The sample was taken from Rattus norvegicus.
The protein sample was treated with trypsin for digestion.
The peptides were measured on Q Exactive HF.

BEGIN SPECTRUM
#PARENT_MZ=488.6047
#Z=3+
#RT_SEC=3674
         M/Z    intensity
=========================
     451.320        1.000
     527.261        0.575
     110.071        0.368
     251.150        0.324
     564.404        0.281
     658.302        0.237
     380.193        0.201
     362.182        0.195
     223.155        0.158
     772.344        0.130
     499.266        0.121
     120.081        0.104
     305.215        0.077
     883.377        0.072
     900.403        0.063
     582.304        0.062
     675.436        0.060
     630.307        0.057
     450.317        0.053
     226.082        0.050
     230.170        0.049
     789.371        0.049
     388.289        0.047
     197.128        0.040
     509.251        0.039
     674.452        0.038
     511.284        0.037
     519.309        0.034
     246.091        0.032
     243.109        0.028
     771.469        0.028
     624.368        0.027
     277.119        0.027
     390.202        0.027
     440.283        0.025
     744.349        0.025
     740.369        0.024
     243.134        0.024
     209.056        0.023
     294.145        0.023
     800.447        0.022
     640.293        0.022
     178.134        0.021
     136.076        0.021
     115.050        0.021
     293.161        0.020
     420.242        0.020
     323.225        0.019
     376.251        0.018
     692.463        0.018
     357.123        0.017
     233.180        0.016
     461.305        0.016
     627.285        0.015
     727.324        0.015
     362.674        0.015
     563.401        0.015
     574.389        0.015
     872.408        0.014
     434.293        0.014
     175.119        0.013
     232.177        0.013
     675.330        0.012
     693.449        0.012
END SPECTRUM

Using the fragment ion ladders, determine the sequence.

The neutral mass calculated from the precursor m/z 488.6047 and charge 3+ is 1462.792 Da.

y ladder from the C-terminus, baseline water + proton = 19.018:
y1 451.320: +432.302 = K(+304.21)
y2 564.404: +113.084 = L/I
y3 692.463: +128.059 = Q
How far from the last y ion to MH+? 771.34 = a gap, left open

Start at 1.007 (a proton) and follow the b series from the N-terminus:
b2 251.150: +250.143 = a gap that could be H + L/I
b3 380.193: +129.043 = E
b4 527.261: +147.068 = F
b5 658.302: +131.041 = M
b6 772.344: +114.042 = N
b7 900.403: +128.059 = Q
Remaining mass between the last b ion and MH+ - H2O: 545.39 = a gap that could be K(+304.21) + L/I

These singly charged ions give only part of the sequence: {250.143}EFMNQLK[+304.2071]. L = Leu or Ile.

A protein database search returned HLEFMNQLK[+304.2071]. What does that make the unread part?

HL weighs 250.143, for the gap of 250.143.
The whole peptide comes to 1462.793 Da, against 1462.792 measured.

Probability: 0.99
Identified fragments: 451.320 y1 | 527.261 b4 | 110.071 imm. H | 251.150 b2 | 564.404 y2 | 658.302 b5 | 380.193 b3 | 362.182 b3-H2O | 223.155 a2 | 772.344 b6 | 499.266 a4 | 120.081 imm. F | 305.215 cleaved tag | 883.377 b7-NH3 | 900.403 b7 | 675.436 y3-NH3 | 630.307 a5 | 509.251 b4-H2O | 674.452 y3-H2O | 246.091 int. MN | 243.109 int. NQ | 277.119 int. EF | 390.202 int. LEF | 744.349 a6 | 243.134 int. LE | 640.293 b5-H2O | 692.463 y3 | 872.408 a7 | 434.293 y1-NH3